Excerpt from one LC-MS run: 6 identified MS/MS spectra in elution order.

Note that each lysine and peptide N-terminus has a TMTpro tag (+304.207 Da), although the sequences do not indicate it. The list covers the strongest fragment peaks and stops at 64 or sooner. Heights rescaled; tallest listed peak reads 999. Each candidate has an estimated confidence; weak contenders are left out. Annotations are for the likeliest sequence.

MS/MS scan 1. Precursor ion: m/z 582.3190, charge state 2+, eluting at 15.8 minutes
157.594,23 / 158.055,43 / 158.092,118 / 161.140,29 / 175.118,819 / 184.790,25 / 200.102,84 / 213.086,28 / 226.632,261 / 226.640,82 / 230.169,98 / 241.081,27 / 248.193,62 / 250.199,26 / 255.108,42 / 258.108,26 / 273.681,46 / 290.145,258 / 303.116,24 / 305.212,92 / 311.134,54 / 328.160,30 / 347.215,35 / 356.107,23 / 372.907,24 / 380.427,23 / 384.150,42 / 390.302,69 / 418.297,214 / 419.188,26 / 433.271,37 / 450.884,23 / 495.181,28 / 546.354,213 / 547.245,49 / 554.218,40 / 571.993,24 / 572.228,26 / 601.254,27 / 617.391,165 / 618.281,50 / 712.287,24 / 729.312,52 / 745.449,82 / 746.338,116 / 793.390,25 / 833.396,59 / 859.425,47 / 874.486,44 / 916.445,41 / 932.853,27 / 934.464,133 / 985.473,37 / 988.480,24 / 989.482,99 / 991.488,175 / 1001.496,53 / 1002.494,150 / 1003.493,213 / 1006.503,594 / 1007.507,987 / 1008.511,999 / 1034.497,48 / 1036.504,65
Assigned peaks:
  175.12 y1 +R
  290.15 y2 +D
  419.19 y3 +E
  547.25 y4 +Q
  618.28 y5 +A
  746.34 y6 +Q
  418.30 b1 +I
  546.35 b2 +Q
  617.39 b3 +A
  745.45 b4 +Q
  874.49 b5 +E
  158.09 y1-NH3
  601.25 y5-NH3
  729.31 y6-NH3
  390.30 a1
  328.16 internal-QAQ
  305.21 tag ion
First choice: IQAQEDR (confident)
Modified residues: only the fixed ones | Error: -2.8 ppm | Cleavages seen: 6 of 6 | Residues the ladder does not order: none

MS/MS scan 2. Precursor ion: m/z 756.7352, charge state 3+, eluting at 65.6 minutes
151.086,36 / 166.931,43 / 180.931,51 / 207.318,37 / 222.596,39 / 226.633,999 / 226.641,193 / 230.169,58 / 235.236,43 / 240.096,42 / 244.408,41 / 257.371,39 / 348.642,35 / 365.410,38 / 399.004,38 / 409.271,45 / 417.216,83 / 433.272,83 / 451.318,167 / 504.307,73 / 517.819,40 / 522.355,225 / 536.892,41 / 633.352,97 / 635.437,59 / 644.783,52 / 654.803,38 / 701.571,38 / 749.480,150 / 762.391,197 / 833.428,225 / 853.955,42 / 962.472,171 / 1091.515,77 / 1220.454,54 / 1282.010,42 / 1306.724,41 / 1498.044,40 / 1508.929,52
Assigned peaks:
  451.32 y1 +K
  522.36 y2 +A
  635.44 y3 +L
  749.48 y4 +N
  1306.72 y9
  433.27 b1 +Q
  504.31 b2 +A
  633.35 b3 +E
  762.39 b4 +E
  833.43 b5 +A
  962.47 b6 +E
  1091.52 b7 +E
First choice: QAEEAEEQSNVNLAK (confident)
Modified residues: only the fixed ones | Error: -2.3 ppm | Cleavages seen: 11 of 14 | Residues the ladder does not order: Q8-V11

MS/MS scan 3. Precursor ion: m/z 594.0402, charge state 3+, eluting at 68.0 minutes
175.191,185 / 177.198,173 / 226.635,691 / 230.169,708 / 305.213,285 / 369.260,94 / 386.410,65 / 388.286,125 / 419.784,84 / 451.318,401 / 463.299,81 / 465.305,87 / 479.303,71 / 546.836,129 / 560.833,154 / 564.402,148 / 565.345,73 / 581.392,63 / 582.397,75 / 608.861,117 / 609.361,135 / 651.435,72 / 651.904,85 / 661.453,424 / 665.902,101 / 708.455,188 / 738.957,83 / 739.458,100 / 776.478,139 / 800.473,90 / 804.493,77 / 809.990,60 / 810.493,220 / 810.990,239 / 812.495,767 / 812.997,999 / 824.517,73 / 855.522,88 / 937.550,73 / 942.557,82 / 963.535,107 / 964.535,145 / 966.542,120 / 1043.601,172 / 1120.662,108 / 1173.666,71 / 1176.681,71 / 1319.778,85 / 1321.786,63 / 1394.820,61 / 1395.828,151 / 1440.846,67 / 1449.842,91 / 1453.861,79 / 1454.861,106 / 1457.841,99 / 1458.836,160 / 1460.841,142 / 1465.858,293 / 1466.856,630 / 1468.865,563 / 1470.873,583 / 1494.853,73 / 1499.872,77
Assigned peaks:
  451.32 y1 +K
  564.40 y2 +L
  651.44 y3 +S
  708.46 y4 +G
  855.52 y5 +F
  942.56 y6 +S
  1043.60 y7 +T
  369.26 b1++ +K
  419.78 b2++ +T
  463.30 b3++ +S
  565.35 b5++ +FG
  608.86 b6++ +S
  305.21 tag ion
  609.36 b6++ isotope
First choice: KTSFGSLK (probable)
Modified residues: only the fixed ones | Error: -5.0 ppm | Cleavages seen: 7 of 7 | Source protein: NADH dehydrogenase [ubiquinone] flavoprotein 1, mitochondrial (Ndufv1, Q91YT0) | Residues: 29-36 | Residues the ladder does not order: none

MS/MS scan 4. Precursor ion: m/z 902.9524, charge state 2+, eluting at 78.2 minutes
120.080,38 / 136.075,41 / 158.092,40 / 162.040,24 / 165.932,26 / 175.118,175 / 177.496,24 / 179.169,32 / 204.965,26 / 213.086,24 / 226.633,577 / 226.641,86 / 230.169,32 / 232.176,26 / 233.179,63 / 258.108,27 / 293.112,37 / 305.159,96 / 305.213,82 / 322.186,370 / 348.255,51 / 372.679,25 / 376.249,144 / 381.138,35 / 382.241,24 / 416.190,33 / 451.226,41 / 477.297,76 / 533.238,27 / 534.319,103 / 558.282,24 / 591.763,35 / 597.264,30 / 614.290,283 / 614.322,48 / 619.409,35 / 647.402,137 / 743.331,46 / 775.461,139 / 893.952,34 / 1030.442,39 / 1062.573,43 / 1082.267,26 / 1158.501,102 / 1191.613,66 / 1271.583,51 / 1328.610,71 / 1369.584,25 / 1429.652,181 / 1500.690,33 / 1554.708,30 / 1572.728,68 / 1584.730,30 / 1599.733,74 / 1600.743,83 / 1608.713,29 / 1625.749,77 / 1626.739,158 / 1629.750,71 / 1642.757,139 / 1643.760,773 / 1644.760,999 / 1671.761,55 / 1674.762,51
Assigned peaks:
  175.12 y1 +R
  322.19 y2 +F
  451.23 y3 +E
  614.29 y4 +Y
  743.33 y5 +E
  1030.44 y8 +EGT
  1158.50 y9 +Q
  1271.58 y10 +L
  1328.61 y11 +G
  1429.65 y12 +T
  376.25 b1 +A
  477.30 b2 +T
  534.32 b3 +G
  647.40 b4 +L
  775.46 b5 +Q
  1062.57 b8 +EGT
  1191.61 b9 +E
  158.09 y1-NH3
  305.16 y2-NH3
  597.26 y4-NH3
  348.26 a1
  619.41 a4
  893.95 parent-H2O++
  120.08 Imm-F
  136.08 Imm-Y
  305.21 tag ion
First choice: ATGLQEGTEYEFR (confident)
Modified residues: only the fixed ones | Error: -3.4 ppm | Cleavages seen: 10 of 12 | Source protein: Titin (Ttn, A2ASS6) | Residues: 21338-21350 | Residues the ladder does not order: E6-T8

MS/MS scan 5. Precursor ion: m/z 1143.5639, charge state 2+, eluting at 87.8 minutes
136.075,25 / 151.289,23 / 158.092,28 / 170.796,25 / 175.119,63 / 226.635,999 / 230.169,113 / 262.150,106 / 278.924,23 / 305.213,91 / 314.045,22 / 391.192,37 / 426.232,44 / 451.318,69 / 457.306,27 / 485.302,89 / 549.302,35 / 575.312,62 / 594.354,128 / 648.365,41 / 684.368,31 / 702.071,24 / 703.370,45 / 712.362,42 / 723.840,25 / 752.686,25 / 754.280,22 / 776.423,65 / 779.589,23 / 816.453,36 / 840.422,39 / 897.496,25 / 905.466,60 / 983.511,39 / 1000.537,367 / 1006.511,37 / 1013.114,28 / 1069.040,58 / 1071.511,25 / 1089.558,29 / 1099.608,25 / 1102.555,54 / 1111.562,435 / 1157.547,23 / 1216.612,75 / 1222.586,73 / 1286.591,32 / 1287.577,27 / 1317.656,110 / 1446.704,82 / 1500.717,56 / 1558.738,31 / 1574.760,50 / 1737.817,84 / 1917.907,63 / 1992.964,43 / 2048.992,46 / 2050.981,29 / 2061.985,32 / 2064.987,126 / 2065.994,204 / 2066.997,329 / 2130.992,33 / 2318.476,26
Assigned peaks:
  175.12 y1 +R
  262.15 y2 +S
  391.19 y3 +E
  575.31 y5 +AL
  703.37 y6 +Q
  816.45 y7 +L
  1000.54 y9 +PS
  1216.61 y11 +SE
  1317.66 y12 +T
  1446.70 y13 +E
  1574.76 y14 +Q
  1737.82 y15 +Y
  549.30 b2 +PM[+15.9949]
  712.36 b3 +Y
  840.42 b4 +Q
  1157.55 b7 +ETS
  1286.59 b8 +E
  158.09 y1-NH3
  983.51 y9-NH3
  1111.56 y10-H2O
  485.30 b2-CH4SO
  648.37 b3-CH4SO
  776.42 b4-CH4SO
  905.47 b5-CH4SO
  1006.51 b6-CH4SO
  1222.59 b8-CH4SO
  684.37 a3
  426.23 internal-PSLQ
  136.08 Imm-Y
  305.21 tag ion
  1287.58 b8 isotope
First choice: PM[+15.9949]YQETSEPSLQALESR (confident)
Modified residues: oxidation on M2 | Error: -1.6 ppm | Cleavages seen: 13 of 16 | Source protein: Aminoacyl tRNA synthase complex-interacting multifunctional protein 2 (Aimp2, Q8R3V2) | Residues: 2-18 | Residues the ladder does not order: P1-M2, P9-S10, A13-L14

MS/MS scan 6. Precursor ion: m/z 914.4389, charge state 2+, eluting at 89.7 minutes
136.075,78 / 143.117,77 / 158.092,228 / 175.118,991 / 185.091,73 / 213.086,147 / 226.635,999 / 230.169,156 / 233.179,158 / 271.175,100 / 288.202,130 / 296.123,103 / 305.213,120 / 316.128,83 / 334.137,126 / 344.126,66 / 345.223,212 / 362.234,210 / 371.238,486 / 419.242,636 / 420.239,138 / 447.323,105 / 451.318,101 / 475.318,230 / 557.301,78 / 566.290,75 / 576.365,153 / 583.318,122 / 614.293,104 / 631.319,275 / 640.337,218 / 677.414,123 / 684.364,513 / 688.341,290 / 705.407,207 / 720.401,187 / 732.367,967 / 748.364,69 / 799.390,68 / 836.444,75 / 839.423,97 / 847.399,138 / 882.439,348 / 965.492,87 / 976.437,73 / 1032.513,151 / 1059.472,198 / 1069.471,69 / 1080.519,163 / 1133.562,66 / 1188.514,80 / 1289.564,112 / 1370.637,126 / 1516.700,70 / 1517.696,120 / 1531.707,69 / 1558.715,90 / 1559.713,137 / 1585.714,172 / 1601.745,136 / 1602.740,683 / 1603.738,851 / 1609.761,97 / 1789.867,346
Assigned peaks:
  175.12 y1 +R
  288.20 y2 +L
  419.24 y3 +M
  631.32 y5 +PD
  732.37 y6 +T
  847.40 y7 +D
  976.44 y8 +E
  362.23 b1 +G
  475.32 b2 +L
  576.37 b3 +T
  705.41 b4 +E
  158.09 y1-NH3
  271.18 y2-NH3
  614.29 y5-NH3
  1059.47 y9-CH4SO
  1188.51 y10-CH4SO
  1289.56 y11-CH4SO
  1032.51 b7-CH4SO
  1133.56 b8-CH4SO
  447.32 a2
  677.41 a4
  882.44 parent-CH4SO++
  344.13 internal-PDM
  305.21 tag ion
  420.24 y3 isotope
First choice: GLTEM[+15.9949]EDTPDMLR (confident)
Modified residues: oxidation on M5 | Error: -4.5 ppm | Cleavages seen: 11 of 12 | Residues the ladder does not order: P9-D10

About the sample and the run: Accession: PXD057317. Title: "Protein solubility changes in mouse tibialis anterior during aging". Species sampled: Mus musculus. Sample conditions: material: tibialis anterior muscle; fraction: 42. The digestion used trypsin. How were the spectra acquired? On Orbitrap Exploris 480, using HCD.